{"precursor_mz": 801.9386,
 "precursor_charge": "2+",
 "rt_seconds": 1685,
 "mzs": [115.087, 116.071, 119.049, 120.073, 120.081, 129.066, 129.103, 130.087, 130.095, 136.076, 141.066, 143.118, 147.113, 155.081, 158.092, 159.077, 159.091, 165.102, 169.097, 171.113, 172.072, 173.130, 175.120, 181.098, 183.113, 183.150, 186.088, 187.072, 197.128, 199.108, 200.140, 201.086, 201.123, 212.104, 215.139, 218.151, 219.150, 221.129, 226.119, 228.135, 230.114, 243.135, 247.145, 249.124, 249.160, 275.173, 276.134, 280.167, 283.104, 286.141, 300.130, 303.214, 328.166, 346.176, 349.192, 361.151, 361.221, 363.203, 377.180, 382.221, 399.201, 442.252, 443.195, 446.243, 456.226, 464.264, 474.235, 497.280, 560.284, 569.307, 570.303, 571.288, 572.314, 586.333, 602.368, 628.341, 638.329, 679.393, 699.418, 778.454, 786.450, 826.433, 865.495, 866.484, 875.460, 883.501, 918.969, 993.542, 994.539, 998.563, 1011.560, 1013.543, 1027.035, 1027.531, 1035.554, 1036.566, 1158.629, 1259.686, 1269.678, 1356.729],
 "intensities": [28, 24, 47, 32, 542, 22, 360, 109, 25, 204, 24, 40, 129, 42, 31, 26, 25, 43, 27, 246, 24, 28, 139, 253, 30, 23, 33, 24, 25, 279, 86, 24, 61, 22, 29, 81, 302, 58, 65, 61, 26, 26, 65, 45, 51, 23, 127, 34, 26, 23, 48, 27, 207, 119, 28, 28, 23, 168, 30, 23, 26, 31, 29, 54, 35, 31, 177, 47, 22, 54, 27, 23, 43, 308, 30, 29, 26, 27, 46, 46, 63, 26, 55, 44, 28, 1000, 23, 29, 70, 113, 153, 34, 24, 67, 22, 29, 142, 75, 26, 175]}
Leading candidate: FVPTFQPSLPQRVS
Certainty: 99%
Modified residues: none
Elemental formula: C75H115N19O20
Monoisotopic mass: 1601.8566 Da
Backbone bonds with an ion: 9 of 13
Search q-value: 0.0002
Taxon: Nitrospira moscoviensis
Measured neutral mass: 1601.863 Da
Order taken from the database: F1-V2, P10-Q11, R12-S14
Fragment assignments: y3 = 361.221 | y5 = 586.333 | y6 = 699.418 | y7 = 786.450 | y8 = 883.501 | y8++ = 442.252 | y9 = 1011.560 | y10 = 1158.629 | y11 = 1259.686 | y12 = 1356.729 | b2 = 247.145 | y5-NH3 = 569.307 | y8-H2O = 865.495 | y8-NH3 = 866.484 | y9-H2O = 993.542 | y9-NH3 = 994.539 | y9-H2O++ = 497.280 | a2 = 219.150 | internal PTF-H2O = 328.166 | internal PTF = 346.176 | internal TFQ = 377.180 | internal PQR = 382.221 | internal PTFQ = 474.235 | internal PTFQP = 571.288 | internal PSLPQR = 679.393 | imm. F = 120.081

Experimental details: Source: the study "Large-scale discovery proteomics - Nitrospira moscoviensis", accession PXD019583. The sample was prepared from Nitrospira moscoviensis. The sample: strain: M-1; genome: NZ_CP011801.1; material: cells; medium: NOB mineral salts medium with nitrite; setting: membrane bioreactor, steady state; extract: membrane protein fraction (DDM solubilised). Proteins were cut into peptides with trypsin. Measured on Q Exactive.